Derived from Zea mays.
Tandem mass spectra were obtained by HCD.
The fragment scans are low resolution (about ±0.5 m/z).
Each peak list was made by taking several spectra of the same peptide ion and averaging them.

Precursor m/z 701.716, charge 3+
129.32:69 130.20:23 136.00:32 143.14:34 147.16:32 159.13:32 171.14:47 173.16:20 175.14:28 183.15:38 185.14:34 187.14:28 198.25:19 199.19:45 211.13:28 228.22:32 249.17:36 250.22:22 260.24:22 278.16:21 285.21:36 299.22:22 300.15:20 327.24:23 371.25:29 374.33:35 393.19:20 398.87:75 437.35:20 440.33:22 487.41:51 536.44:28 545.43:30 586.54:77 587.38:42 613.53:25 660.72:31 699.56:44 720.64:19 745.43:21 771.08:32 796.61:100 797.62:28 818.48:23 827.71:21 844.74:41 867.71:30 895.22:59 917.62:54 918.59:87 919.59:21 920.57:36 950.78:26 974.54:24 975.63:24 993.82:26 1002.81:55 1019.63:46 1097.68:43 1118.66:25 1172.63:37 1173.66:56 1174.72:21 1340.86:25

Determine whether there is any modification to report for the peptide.
Modifications to report: none.

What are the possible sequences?
VSQTFTVDKDDAPLVLNIK [99%]

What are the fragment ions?
147.16 is y1, 159.13 is a2, 187.14 is b2, 260.24 is y2, 374.33 is y3, 398.87 is y7(2+), 487.41 is y4, 545.43 is b5-H2O, 586.54 is y5, 613.53 is y11(2+), 699.56 is y6, 720.64 is y13(2+), 745.43 is b7-H2O, 771.08 is y14(2+), 796.61 is y7, 797.62 is y7 isotope, 844.74 is y15(2+), 867.71 is y8, 895.22 is y16(2+), 993.82 is y18-H2O(2+), 1002.81 is y18(2+), 1097.68 is y10, 1340.86 is y12

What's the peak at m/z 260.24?
The identity of the m/z 260.24 peak is y2: the last 2 residues (IK), charge 1+.

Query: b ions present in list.
b2.

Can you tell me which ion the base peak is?
For m/z 796.61, the assignment is y7: the last 7 residues (PLVLNIK), charge 1+.